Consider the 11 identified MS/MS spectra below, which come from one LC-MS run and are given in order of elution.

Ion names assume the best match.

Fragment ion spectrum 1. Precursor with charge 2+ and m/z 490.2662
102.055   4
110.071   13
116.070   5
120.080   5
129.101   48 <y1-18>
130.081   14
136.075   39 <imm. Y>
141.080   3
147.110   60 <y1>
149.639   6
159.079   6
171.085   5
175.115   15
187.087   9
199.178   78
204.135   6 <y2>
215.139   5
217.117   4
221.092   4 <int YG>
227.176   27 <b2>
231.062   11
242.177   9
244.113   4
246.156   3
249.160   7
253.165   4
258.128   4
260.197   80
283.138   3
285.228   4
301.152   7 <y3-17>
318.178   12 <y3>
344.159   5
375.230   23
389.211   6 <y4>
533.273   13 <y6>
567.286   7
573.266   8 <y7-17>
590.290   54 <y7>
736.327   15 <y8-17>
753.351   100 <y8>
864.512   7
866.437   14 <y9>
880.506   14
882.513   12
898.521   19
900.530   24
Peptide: ILYGGSANGK (0.99)
Share of listed intensity explained: 50% | Stretches of unproven order: G5-S6

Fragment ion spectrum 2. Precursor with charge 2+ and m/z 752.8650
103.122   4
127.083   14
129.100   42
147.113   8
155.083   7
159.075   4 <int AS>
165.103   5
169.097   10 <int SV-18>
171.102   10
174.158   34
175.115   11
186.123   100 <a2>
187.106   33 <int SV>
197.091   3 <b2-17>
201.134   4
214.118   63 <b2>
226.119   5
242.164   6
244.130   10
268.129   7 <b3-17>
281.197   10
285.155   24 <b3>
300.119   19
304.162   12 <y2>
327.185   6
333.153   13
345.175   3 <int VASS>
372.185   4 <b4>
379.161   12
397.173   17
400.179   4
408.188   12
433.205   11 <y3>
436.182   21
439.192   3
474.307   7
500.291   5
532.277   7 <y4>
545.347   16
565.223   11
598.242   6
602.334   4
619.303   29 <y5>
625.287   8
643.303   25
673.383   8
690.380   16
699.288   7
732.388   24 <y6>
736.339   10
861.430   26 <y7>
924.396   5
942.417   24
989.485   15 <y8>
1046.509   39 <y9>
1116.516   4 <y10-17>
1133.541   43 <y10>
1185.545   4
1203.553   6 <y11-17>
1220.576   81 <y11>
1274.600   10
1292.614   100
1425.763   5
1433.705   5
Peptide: NVASSGQELSVEER (0.99)
Share of listed intensity explained: 50% | Stretches of unproven order: N1-V2, E13-R14

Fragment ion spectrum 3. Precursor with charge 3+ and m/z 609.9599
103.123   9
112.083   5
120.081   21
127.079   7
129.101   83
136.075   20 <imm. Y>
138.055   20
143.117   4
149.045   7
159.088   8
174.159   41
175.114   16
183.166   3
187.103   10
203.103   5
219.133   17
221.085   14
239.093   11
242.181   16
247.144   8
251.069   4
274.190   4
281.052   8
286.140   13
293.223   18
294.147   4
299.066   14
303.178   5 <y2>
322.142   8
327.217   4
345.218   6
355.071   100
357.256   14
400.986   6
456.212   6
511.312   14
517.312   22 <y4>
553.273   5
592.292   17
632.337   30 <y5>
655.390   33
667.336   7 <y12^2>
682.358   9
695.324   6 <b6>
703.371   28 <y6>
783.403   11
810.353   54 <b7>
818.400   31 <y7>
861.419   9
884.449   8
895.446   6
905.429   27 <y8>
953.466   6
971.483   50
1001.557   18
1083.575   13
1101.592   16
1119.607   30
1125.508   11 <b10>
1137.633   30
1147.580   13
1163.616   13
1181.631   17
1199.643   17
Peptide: YGHHTVDLSDADTLQR (0.99)
Share of listed intensity explained: 22% | Stretches of unproven order: Y1-H4, T5-V6, T13-L14, Q15-R16

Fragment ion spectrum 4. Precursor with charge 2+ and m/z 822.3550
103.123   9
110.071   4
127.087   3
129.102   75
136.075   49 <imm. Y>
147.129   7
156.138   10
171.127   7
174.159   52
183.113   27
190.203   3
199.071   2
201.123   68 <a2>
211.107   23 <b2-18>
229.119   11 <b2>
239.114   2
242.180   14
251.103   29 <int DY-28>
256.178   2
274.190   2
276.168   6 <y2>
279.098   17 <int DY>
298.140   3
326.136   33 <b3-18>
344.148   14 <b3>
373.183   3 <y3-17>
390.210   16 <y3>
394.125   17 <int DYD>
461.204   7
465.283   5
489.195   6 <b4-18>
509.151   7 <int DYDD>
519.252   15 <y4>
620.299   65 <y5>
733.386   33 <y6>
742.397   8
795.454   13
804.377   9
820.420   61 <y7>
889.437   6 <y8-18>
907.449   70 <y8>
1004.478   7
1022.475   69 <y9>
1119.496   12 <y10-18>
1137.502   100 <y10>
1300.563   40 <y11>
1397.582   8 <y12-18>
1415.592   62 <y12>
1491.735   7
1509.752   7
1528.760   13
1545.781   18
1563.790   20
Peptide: EVDYDDSSITENTR (0.99)
Share of listed intensity explained: 72% | Stretches of unproven order: E1-V2, T13-R14

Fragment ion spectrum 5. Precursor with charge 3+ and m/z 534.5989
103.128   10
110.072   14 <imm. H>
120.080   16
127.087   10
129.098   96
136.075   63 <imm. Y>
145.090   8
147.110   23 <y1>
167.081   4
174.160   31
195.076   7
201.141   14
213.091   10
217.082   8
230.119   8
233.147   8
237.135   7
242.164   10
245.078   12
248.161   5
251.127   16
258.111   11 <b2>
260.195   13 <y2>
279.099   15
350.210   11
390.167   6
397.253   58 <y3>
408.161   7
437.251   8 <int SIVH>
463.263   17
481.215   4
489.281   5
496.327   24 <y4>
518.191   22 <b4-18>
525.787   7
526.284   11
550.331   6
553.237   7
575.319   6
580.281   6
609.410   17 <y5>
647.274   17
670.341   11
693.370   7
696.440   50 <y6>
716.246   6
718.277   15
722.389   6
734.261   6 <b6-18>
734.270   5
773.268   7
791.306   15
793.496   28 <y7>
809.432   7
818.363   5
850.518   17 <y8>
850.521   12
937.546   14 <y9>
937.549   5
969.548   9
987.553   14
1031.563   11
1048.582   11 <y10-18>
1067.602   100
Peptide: QEYDESGPSIVHLK (0.99)
Share of listed intensity explained: 37% | Stretches of unproven order: Q1-E2, Y3-E5

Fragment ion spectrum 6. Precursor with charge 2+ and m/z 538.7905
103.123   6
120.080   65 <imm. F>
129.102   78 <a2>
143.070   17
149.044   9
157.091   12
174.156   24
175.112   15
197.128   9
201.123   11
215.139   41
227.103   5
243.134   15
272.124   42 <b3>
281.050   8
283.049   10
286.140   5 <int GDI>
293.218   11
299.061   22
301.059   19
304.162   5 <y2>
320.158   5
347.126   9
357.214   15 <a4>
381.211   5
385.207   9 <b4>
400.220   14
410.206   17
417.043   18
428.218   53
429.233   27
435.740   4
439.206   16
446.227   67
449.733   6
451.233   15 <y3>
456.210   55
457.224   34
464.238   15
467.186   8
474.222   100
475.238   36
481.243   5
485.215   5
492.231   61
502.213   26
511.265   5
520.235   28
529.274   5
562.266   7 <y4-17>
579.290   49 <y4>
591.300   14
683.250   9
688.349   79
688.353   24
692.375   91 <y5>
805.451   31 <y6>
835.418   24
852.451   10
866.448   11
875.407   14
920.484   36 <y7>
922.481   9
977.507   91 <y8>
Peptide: VGDIIQFER (0.99)
Share of listed intensity explained: 34% | Stretches of unproven order: E8-R9

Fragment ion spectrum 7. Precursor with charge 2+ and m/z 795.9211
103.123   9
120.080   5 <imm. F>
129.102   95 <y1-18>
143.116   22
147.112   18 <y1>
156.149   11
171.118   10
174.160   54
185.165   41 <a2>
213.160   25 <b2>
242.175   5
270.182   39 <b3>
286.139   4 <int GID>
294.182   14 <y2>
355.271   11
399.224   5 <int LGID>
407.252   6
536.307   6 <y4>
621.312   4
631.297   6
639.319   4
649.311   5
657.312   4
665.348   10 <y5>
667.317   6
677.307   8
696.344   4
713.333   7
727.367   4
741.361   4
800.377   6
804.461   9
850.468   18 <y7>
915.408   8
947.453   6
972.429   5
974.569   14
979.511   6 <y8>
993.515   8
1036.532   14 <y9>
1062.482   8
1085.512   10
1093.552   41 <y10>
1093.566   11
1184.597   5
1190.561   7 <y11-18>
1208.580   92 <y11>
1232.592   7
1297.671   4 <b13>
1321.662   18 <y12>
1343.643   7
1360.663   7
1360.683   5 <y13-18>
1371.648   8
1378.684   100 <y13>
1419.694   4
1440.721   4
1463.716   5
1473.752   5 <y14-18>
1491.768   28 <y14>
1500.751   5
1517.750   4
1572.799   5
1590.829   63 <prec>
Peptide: VLGIDGGEGKEELFK (0.99)
Share of listed intensity explained: 67% | Stretches of unproven order: G9-K10, E12-L13

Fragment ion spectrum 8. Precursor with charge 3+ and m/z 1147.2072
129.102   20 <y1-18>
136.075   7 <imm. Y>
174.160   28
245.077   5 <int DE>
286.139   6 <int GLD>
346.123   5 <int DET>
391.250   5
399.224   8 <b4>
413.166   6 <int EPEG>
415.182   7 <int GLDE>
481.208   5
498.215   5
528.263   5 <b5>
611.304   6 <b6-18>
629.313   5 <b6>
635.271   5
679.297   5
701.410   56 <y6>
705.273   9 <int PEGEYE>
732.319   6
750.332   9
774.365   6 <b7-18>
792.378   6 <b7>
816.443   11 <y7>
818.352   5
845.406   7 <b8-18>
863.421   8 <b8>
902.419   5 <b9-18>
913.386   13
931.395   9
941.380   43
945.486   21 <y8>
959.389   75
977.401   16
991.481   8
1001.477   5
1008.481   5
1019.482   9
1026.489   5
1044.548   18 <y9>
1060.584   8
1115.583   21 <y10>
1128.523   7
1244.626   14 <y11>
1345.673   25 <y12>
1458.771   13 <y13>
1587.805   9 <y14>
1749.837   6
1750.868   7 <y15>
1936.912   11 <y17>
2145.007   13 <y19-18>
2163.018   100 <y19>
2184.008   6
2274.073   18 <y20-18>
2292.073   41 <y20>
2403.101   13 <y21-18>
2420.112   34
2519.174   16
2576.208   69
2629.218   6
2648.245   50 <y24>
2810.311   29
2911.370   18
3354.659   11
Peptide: LGLDETYAGVEEPEGEYELTEAVEDGPRPFK (0.99)
Share of listed intensity explained: 55% | Stretches of unproven order: L1-D4, G9-E11, P13-E14, G15-E16, G26-K31

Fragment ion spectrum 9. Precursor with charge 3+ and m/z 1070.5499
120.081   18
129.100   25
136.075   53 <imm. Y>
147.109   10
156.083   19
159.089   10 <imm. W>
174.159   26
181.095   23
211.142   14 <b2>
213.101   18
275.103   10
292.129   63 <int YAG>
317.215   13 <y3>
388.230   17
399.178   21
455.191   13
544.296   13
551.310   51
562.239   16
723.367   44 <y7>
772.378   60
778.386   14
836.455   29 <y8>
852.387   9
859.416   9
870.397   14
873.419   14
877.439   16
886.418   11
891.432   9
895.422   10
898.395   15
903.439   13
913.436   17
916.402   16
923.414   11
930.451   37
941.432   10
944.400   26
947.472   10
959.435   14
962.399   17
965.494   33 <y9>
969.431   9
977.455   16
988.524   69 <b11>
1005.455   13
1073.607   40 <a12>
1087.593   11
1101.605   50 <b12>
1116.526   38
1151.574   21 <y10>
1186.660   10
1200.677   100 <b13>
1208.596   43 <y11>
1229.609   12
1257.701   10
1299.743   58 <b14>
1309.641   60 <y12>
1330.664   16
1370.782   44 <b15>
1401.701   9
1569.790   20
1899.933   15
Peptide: LPLVGGHEGAGIVVAMGENVTGWEIGDYAGIK (0.90)
Share of listed intensity explained: 48% | Stretches of unproven order: L1-P2, L3-G11, M16-V20, G26-A29, G30-K32

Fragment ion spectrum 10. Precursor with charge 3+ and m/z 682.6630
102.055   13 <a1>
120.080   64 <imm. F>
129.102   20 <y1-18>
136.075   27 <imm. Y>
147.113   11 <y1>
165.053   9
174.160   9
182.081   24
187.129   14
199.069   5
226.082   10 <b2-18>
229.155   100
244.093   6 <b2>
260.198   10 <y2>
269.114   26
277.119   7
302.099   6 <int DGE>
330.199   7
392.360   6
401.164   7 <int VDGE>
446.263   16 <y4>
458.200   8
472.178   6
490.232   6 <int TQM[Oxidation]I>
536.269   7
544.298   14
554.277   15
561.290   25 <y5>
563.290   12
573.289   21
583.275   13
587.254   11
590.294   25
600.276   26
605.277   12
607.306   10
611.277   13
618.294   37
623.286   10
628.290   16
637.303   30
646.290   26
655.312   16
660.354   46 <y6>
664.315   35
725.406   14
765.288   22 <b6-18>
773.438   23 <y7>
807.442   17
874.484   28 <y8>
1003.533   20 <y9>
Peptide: ENYTQM[Oxidation]IFETIVDGEIK (0.99)
Share of listed intensity explained: 38% | Stretches of unproven order: E1-N2, Y3-F8, G14-E15

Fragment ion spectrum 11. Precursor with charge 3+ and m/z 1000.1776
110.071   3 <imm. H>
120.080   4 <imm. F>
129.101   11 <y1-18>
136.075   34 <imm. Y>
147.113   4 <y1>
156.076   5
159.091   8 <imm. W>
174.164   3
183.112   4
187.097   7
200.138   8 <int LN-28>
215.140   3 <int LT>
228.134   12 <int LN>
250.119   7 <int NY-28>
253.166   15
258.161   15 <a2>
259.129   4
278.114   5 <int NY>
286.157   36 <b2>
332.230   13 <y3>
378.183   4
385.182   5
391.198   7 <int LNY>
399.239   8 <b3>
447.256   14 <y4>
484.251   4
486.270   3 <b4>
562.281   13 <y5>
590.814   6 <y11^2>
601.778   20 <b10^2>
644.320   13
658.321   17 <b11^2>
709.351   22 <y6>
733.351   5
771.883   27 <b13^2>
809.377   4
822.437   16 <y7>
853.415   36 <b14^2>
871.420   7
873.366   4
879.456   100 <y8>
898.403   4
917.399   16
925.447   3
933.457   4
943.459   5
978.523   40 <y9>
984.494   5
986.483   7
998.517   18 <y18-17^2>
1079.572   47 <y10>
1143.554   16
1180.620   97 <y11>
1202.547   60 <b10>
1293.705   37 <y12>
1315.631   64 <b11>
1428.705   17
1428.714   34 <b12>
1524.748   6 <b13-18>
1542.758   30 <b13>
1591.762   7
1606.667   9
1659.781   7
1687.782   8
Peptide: VWLSFTHDTDILNYLTTVGLFDDGKK (0.99)
Share of listed intensity explained: 82% | Stretches of unproven order: V1-W2, F5-D10, G24-K25

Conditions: Digestion was done with trypsin.